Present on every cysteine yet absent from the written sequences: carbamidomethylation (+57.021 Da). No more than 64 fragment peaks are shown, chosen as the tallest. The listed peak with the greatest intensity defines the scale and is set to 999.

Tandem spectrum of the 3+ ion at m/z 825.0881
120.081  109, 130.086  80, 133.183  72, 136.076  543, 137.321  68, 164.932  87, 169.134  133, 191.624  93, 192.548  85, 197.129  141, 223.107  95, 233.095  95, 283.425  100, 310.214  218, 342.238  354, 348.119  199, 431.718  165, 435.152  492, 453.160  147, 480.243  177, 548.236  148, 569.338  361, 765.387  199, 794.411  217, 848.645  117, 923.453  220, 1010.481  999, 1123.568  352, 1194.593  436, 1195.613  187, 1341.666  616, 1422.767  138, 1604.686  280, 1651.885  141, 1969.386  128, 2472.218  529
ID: DSYSIVSAPVLFALSENQELYK (90%)
PTMs: none
Molecular formula: C113H173N25O37
Monoisotopic mass: 2472.2424 Da
Error: +0.0 ppm
Intensity explained: 59%
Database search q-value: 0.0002
From protein: Decaprenyl-diphosphate synthase subunit 2-like (LOC113504721, A0A7E5WRK8)
Taxon: Trichoplusia ni
Order not fixed by the main ion series: D1-S4, I5-L11, N17-K22
What each peak is:
120.081  109 imm F, 130.086  80 y1-NH3, 133.183  72 ?, 136.076  543 imm Y, 137.321  68 ?, 164.932  87 ?, 169.134  133 internal PV-CO, 191.624  93 ?, 192.548  85 ?, 197.129  141 internal PV, 223.107  95 ?, 233.095  95 ?, 283.425  100 ?, 310.214  218 internal PVL, 342.238  354 ?, 348.119  199 b3-H2O, 431.718  165 ?, 435.152  492 b4-H2O, 453.160  147 b4, 480.243  177 ?, 548.236  148 b5-H2O, 569.338  361 ?, 765.387  199 ?, 794.411  217 y6, 848.645  117 ?, 923.453  220 y7, 1010.481  999 y8, 1123.568  352 y9, 1194.593  436 y10, 1195.613  187 ?, 1341.666  616 y11, 1422.767  138 ?, 1604.686  280 ?, 1651.885  141 ?, 1969.386  128 ?, 2472.218  529 ?

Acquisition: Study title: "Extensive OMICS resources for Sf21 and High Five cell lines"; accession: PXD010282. Organisms in this study: Spodoptera frugiperda and Trichoplusia ni. Sample details: strain: High Five; material: cells; extract: tryptic peptides, high pH reversed-phase prefractionated; method: MaxQuant Andromeda peak list, HCD FTMS. The digestion used trypsin. The software merged each recognised isotope cluster into one peak at charge 1.